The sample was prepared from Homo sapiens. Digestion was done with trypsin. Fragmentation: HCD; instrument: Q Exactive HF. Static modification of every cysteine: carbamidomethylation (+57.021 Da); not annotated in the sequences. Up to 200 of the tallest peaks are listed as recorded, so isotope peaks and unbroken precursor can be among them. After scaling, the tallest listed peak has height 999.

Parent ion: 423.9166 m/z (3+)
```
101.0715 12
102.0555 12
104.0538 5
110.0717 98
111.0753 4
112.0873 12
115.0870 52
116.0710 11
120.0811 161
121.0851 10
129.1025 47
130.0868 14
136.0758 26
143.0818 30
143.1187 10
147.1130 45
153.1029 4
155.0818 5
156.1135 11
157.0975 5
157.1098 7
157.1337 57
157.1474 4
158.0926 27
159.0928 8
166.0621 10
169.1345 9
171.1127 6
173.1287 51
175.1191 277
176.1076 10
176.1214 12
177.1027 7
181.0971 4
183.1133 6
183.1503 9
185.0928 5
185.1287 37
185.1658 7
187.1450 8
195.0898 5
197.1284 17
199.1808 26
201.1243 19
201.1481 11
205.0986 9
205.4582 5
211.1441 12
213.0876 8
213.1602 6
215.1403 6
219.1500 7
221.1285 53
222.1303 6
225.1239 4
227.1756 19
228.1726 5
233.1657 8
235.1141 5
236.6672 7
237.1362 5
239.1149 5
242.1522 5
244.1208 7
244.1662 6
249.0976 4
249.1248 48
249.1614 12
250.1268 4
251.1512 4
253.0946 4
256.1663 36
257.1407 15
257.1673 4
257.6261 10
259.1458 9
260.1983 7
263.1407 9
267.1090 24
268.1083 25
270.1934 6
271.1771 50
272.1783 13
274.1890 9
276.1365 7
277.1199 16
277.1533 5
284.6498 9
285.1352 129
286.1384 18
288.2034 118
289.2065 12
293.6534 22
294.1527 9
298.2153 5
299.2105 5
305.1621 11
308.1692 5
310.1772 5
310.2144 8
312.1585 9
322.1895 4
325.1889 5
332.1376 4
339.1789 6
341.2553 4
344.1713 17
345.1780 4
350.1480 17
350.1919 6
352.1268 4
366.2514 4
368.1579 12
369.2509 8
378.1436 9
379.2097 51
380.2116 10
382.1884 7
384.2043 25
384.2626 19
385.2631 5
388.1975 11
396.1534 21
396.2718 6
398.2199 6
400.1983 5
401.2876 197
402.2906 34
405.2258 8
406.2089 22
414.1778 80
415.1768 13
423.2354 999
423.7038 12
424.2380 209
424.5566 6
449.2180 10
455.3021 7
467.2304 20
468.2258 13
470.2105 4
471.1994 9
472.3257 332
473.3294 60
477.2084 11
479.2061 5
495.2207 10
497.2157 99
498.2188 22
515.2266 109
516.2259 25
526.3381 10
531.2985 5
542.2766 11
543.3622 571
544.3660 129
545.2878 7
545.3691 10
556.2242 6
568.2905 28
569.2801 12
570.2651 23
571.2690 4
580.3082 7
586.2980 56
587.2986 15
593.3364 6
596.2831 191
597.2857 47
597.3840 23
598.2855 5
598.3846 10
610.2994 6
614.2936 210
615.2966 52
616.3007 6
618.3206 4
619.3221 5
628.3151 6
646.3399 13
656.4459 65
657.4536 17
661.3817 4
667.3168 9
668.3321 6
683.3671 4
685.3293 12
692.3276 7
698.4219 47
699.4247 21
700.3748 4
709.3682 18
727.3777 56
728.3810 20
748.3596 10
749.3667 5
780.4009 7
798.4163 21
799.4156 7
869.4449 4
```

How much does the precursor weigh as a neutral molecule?
1268.728 Da, where the mass equals 3 times (m/z − 1.00728).

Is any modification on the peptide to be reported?
No modification to report.

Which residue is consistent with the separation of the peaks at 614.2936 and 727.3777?
A difference of 113.0841 is observed; it matches leucine or isoleucine (L/I), residue mass 113.0841.

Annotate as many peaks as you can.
{"175.12": "y1 +R", "288.20": "y2 +L", "401.29": "y3 +L", "201.15": "y3++", "472.33": "y4 +A", "236.67": "y4++", "543.36": "y5 +A", "656.45": "y6 +I", "285.14": "b2 +FH", "414.18": "b3 +E", "515.23": "b4 +T", "614.29": "b5 +V", "727.38": "b6 +I", "798.42": "b7 +A", "869.44": "b8 +A", "157.11": "y1-H2O", "158.09": "y1-NH3", "270.19": "y2-H2O", "271.18": "y2-NH3", "384.26": "y3-NH3", "455.30": "y4-NH3", "526.34": "y5-NH3", "497.22": "b4-H2O", "596.28": "b5-H2O", "709.37": "b6-H2O", "780.40": "b7-H2O", "257.14": "a2", "586.30": "a5", "115.09": "internal AA-CO", "143.08": "internal AA", "157.13": "internal IA-CO", "173.13": "internal TV-CO", "183.11": "internal TV-H2O", "185.13": "internal IA", "185.17": "internal VI-CO", "199.18": "internal LL-CO", "201.12": "internal TV", "213.16": "internal VI", "227.18": "internal LL", "239.11": "internal HE-CO", "249.10": "internal HE-H2O", "256.17": "internal IAA", "267.11": "internal HE", "298.22": "internal ALL", "350.15": "internal HET-H2O", "368.16": "internal HET", "369.25": "internal IAAL", "102.06": "E immonium", "110.07": "H immonium", "112.09": "R-NH3 immonium", "120.08": "F immonium", "111.08": "H immonium isotope", "121.09": "F immonium isotope", "176.12": "y1 isotope", "257.17": "internal IAA isotope", "272.18": "y2-NH3 isotope", "286.14": "b2 isotope", "289.21": "y2 isotope", "385.26": "y3-NH3 isotope", "402.29": "y3 isotope", "473.33": "y4 isotope", "498.22": "b4-H2O isotope", "516.23": "b4 isotope", "544.37": "y5 isotope", "545.37": "y5 2nd isotope", "587.30": "a5 isotope", "597.29": "b5-H2O isotope", "598.29": "b5-H2O 2nd isotope", "615.30": "b5 isotope", "616.30": "b5 2nd isotope", "657.45": "y6 isotope", "728.38": "b6 isotope", "799.42": "b7 isotope"}

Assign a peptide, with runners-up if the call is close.
FHETVIAALLR
Assignment confidence: 99%
Lower-ranked matches: none in contention